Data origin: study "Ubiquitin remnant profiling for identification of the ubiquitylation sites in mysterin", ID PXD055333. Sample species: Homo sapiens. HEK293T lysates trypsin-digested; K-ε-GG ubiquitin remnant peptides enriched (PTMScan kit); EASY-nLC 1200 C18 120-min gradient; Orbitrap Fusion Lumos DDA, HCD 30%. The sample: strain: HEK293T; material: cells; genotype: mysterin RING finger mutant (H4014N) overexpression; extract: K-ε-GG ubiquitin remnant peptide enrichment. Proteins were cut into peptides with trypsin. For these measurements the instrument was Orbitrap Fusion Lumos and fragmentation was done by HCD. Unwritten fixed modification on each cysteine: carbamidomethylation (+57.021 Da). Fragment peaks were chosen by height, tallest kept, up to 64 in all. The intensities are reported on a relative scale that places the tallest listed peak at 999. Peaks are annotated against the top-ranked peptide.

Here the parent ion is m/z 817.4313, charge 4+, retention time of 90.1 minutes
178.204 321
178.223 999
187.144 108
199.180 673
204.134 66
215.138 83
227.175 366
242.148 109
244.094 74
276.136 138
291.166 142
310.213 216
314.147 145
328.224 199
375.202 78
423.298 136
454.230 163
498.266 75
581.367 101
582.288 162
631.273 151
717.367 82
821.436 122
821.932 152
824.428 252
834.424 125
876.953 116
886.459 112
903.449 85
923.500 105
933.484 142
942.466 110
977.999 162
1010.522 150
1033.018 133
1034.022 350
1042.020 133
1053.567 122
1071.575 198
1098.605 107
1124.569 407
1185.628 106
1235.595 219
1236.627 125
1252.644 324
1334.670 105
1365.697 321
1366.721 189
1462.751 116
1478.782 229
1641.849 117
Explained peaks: 204.134 -> y2, 291.166 -> y3, 454.230 -> y4, 582.288 -> y5, 824.428 -> y6, 923.500 -> y7, 1010.522 -> y8, 1124.569 -> y9, 1252.644 -> y10, 1365.697 -> y11, 1478.782 -> y12, 1641.849 -> y13, 821.436 -> y13^2+, 977.999 -> y16^2+, 1042.020 -> y17^2+, 1334.670 -> y22^2+, 227.175 -> b2, 328.224 -> b3, 1071.575 -> b10, 1235.595 -> y10-17, 876.953 -> y14-17^2+, 1033.018 -> y17-18^2+, 310.213 -> b3-18, 423.298 -> b4-18, 581.367 -> b6-18, 1053.567 -> b10-18, 199.180 -> a2, 187.144 -> IT-28 internal, 215.138 -> IT internal, 242.148 -> QI internal, 244.094 -> QD internal, 314.147 -> QNA internal, 821.932 -> y13^2+ 13C
Proposed sequence: IITITGTQDQIQNAQYLLQNSVK[GG]QYSGK
Conf.: secure
Molecular formula: C142H232N40O48
Intensity explained: 64%
Bond coverage: 18 of 27
Protein match: Heterogeneous nuclear ribonucleoprotein K (HNRNPK, P61978)
Protein's organism: Homo sapiens
Precursor neutral mass: 3265.696 Da
Order not fixed by the main ion series: I4-G6, T7-Q10, N13-Q15, G27-K28